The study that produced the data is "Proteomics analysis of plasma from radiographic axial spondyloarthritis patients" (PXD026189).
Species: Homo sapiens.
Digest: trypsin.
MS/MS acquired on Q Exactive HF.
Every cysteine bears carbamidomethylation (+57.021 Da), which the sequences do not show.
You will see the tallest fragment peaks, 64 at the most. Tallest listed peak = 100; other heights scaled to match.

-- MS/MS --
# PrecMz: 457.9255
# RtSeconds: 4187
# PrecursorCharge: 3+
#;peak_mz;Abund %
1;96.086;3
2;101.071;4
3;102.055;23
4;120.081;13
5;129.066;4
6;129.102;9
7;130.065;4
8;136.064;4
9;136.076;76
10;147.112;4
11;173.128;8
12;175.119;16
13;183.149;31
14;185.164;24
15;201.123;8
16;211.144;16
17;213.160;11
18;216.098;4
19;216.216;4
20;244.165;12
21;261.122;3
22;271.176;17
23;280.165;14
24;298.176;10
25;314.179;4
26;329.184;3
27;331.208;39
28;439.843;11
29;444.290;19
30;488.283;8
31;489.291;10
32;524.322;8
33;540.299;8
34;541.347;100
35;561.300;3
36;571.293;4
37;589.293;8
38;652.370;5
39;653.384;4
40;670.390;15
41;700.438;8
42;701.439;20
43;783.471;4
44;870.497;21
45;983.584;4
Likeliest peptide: GAYPLSIEPIGVR
Assignment confidence: 99%
Elemental formula: C63H102N16O18; Monoisotopic mass: 1370.7558 Da; Matched intensity: 75%; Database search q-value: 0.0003; Protein: Ceruloplasmin (CP, P00450); Protein's organism: Homo sapiens; Observed mass: 1370.755 Da; Order not shown by the fragments: G1-A2, Y3-P4, G11-V12
Identified fragments:
175.119 → y1
331.208 → y3
444.290 → y4
541.347 → y5
271.176 → y5++
670.390 → y6
783.471 → y7
870.497 → y8
983.584 → y9
129.066 → b2
589.293 → b6
314.179 → y3-NH3
524.322 → y5-NH3
652.370 → y6-H2O
571.293 → b6-H2O
101.071 → a2
561.300 → a6
173.128 → LS-CO internal
183.149 → PL-CO internal
201.123 → LS internal
211.144 → PL internal
261.122 → YP internal
280.165 → PLS-H2O internal
298.176 → PLS internal
540.299 → PLSIE internal
102.055 → immonium E
136.076 → immonium Y